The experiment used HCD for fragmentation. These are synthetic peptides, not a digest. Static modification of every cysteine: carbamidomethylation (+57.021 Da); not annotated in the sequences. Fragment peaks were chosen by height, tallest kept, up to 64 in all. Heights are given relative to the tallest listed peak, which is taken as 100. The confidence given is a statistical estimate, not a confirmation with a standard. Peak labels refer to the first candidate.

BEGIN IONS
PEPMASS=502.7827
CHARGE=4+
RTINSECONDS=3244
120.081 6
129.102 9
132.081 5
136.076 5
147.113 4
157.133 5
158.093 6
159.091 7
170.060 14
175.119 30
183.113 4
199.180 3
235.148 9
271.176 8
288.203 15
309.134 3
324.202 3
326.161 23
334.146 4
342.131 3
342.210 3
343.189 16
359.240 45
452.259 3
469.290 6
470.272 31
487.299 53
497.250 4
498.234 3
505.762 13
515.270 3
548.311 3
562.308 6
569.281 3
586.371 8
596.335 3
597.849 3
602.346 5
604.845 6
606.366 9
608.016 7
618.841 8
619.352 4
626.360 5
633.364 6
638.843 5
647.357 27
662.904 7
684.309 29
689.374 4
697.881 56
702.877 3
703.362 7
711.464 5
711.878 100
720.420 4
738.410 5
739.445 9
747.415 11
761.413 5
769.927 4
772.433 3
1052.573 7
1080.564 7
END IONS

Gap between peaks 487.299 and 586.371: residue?
gap=99.072; residue=valine (V); residue mass=99.068

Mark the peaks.
- 175.119: y1
- 288.203: y2
- 359.240: y3
- 487.299: y4
- 586.371: y5
- 772.433: y7
- 606.366: y11(2+)
- 662.904: y12(2+)
- 720.420: y13(2+)
- 608.016: y16(3+)
- 343.189: b2
- 569.281: b4
- 684.309: b5
- 505.762: b8(2+)
- 562.308: b9(2+)
- 618.841: b10(2+)
- 647.357: b11(2+)
- 711.878: b12(2+)
- 761.413: b13(2+)
- 158.093: y1-17
- 271.176: y2-17
- 342.210: y3-17
- 469.290: y4-18
- 470.272: y4-17
- 597.849: y11-17(2+)
- 326.161: b2-17
- 334.146: b5-17(2+)
- 497.250: b8-17(2+)
- 638.843: b11-17(2+)
- 702.877: b12-18(2+)
- 703.362: b12-17(2+)
- 342.131: int(PED)
- 498.234: int(RPED)
- 159.091: imm(W)

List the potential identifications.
{"WRPEDLGRLLGEVQALR": "99%"}

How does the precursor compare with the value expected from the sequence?
m/z calculated: 502.7826. Resulting error: +0.2 ppm.

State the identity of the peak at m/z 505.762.
m/z 505.762 = b8(2+); the first 8 residues (WRPEDLGR), charge 2+.

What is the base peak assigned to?
Ion b12(2+) is the peak at m/z 711.878: the first 12 residues (WRPEDLGRLLGE), charge 2+.

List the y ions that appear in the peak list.
y1, y2, y3, y4, y5, y7, y11, y12, y13 and y16.